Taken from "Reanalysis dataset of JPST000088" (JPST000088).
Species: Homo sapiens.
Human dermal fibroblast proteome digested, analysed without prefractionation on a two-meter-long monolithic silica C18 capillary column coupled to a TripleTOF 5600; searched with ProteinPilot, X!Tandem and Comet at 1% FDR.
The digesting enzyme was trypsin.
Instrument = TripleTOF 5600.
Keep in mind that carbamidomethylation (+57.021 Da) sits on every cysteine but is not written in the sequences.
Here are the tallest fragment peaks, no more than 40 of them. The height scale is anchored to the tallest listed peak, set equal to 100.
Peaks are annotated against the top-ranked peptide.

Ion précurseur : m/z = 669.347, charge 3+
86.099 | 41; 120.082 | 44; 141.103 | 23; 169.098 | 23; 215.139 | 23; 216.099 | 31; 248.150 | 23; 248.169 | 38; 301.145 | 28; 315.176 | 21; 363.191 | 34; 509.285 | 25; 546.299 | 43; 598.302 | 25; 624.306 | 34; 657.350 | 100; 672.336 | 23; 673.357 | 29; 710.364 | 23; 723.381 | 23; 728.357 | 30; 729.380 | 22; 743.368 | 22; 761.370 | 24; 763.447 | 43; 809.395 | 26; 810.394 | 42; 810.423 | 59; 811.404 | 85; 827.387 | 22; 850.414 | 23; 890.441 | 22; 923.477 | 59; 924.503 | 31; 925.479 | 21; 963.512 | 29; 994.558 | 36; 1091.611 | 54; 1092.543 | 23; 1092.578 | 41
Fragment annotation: 86.10 (immonium L/I); 120.08 (immonium F); 363.19 (y3); 546.30 (y10 2+); 598.30 (b5-H2O); 624.31 (y5); 723.38 (y6); 810.39 (y7); 827.39 (b7-NH3); 923.48 (y8)
Candidate sequences:
1. LWNTTEVAPALSVFNDTK | probable, 90%
Modifications: none
Chemical formula: C91H140N22O29
Bond coverage: 6 of 17
Protein: Striatin (STRN, O43815)
Residues: 595-612
Taxon: Homo sapiens
Order not fixed by the main ion series: L1-A8, P9-A10, F14-N15, D16-K18